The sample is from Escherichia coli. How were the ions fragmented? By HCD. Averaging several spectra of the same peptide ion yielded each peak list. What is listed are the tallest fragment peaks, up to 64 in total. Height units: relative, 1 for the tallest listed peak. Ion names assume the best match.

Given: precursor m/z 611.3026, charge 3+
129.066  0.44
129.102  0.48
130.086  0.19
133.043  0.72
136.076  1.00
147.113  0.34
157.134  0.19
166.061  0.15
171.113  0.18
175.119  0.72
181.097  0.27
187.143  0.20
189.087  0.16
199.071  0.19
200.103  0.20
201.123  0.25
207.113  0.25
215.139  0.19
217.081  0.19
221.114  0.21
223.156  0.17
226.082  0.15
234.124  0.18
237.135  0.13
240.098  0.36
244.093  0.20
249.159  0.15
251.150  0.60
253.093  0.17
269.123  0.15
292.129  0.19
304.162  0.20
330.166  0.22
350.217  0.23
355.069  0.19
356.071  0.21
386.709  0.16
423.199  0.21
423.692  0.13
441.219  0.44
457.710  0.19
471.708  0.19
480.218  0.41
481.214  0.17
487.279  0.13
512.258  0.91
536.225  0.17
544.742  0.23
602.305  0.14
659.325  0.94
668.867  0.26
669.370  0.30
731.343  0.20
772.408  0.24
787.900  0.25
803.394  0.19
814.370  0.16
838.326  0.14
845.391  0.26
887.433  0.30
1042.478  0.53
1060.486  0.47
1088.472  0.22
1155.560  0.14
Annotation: y1 (175.12) | y2 (304.16) | y3 (441.22) | y3(2+) (221.11) | y4 (512.26) | y5 (659.33) | y5(2+) (330.17) | y6 (772.41) | y6(2+) (386.71) | y7 (887.43) | y13(2+) (787.90) | b9 (1060.49) | b2-H2O (240.10) | b7-H2O (814.37) | b9-H2O (1042.48) | b10-H2O (1155.56)
Match: EQTDRTTLDLFAHER
Confidence: 0.99
Could also be: none close
Share of listed intensity explained: 35%
Cleavages seen: 8 of 14
Protein match: Uncharacterized protein YbfE (ybfE, P0AAU7)
Residues the ladder does not order: E1-Q2, T3-L8